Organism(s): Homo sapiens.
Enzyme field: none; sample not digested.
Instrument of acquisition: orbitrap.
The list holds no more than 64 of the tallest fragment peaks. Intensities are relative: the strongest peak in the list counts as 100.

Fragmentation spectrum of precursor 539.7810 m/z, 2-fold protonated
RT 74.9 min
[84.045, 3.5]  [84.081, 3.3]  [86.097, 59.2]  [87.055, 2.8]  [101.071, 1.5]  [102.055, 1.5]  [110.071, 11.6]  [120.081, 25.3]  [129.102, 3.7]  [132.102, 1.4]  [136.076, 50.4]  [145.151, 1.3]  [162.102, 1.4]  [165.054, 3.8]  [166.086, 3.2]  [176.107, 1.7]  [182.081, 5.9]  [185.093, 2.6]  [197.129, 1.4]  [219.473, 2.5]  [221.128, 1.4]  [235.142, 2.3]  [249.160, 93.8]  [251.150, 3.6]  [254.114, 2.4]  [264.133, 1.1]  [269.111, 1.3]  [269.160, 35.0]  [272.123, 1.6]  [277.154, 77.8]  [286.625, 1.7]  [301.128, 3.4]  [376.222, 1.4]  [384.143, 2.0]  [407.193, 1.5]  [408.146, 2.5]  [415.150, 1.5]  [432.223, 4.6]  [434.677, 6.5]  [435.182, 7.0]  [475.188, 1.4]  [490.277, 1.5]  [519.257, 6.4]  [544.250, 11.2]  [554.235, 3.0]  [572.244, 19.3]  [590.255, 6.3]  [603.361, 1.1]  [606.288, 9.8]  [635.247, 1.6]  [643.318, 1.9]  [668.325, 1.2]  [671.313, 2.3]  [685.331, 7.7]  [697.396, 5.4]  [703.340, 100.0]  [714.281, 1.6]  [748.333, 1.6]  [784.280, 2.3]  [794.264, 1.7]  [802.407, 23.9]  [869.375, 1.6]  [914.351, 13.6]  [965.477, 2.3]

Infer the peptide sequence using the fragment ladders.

The uncharged mass of the precursor at m/z 539.7810 (2+) is 1077.547 Da.

Reading the y ions from the C-terminus, with water plus a proton (19.018) as the start:
y1 132.102: +113.084 = L/I
y2 269.160: +137.058 = H
y3 432.223: +163.063 = Y
y4 519.257: +87.034 = S
y5 606.288: +87.031 = S
y6 703.340: +97.052 = P
y7 802.407: +99.067 = V
y8 965.477: +163.070 = Y
Between the last y ion and the whole peptide (MH+): 113.08 = L/I

With a proton (1.007) as the starting point, the b ladder from the N-terminus reads:
b2 277.154: +276.147 = a gap that may be L/I + Y (this step gives no order)
b3 376.222: +99.068 = V

The matched peptide is IYVPSSYHL, calculated mass 1077.549 Da. The masses do not tell L from I, so that choice is not read from the ladders.

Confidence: 0.99
Matched peaks:
ion	m/z
y1	132.10
y2	269.16
y3	432.22
y4	519.26
y5	606.29
y6	703.34
y7	802.41
y8	965.48
b2	277.15
b3	376.22
y2-H2O	251.15
y6-H2O	685.33
a2	249.16
internal PS	185.09
internal VP	197.13
internal PSS-H2O	254.11
internal PSS	272.12
internal YH	301.13
internal PSSYH	572.24
Imm-L/I	86.10
Imm-H	110.07
Imm-Y	136.08